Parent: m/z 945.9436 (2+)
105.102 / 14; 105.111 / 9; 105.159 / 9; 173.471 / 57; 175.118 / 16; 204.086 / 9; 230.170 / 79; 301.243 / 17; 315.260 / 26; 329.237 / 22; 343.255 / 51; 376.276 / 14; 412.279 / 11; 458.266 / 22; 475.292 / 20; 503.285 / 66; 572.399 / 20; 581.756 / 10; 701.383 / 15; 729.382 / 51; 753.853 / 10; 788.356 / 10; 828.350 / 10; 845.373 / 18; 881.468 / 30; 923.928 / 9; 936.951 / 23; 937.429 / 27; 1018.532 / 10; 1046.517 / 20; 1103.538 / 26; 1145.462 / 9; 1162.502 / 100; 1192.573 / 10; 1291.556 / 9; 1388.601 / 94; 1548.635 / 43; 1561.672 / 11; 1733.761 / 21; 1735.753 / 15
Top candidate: not identified
Measured neutral mass: 1889.873 Da

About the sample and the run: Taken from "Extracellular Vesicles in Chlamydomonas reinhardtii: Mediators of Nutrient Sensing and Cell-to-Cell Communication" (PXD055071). organism=Chlamydomonas reinhardtii. The sample: material: extracellular vesicles from culture medium. Proteolysis: trypsin. Acquired on Orbitrap Fusion with HCD.